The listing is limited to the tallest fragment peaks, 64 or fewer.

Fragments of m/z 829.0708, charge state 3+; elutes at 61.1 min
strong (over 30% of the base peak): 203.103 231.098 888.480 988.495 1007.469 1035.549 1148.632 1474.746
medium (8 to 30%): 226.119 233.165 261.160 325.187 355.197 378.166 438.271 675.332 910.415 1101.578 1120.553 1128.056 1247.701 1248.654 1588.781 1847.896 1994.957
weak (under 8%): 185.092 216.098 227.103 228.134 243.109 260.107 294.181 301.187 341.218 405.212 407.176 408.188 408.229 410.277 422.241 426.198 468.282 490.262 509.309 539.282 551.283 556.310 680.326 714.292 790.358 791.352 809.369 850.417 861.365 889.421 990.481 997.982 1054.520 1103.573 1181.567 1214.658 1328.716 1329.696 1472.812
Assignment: TEFLFMQNPEKLPTEEEQFK
Posterior probability: 99%
Elemental formula: C113H169N25O36S | Calculated mass: 2484.1883 Da | Precursor mass error: +0.9 ppm | Explained intensity: 55% | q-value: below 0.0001 | Stretches of unproven order: T1-E2, M6-Q7, P9-E10, F19-K20
Matched peaks:
203.103 a2+
227.103 internal-PE
231.098 b2+
233.165 internal-FL-CO
243.109 internal-QN
260.107 internal-MQ
261.160 internal-FL
294.181 y2+
355.197 internal-PEK
378.166 b3+
405.212 y3-NH3+
407.176 internal-FMQ
408.229 internal-FLF
422.241 y3+
468.282 internal-PEKL
551.283 y4+
680.326 y5+
714.292 internal-PTEEEQ
791.352 y6-H2O+
809.369 y6+
850.417 y14-NH3++
910.415 y7+
997.982 y16++
1007.469 y8+
1054.520 y17++
1120.553 y9+
1128.056 y18++
1248.654 y10+
1474.746 y12+
1588.781 y13+
1847.896 y15+
1994.957 y16+
Likely also present: ALPQVIFPSTINATGK [z=2] - y5+ 490.262, b5+ 509.309, y9+ 888.480, y10+ 1035.549, y11+ 1148.632, y12+ 1247.701, y14+ 1472.812

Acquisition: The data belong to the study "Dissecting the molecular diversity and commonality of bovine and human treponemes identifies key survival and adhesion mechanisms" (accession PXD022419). The sample: organism: Treponema phagedenis; material: cell pellet. The proteins were cleaved with trypsin. Note that the instrument was Q Exactive.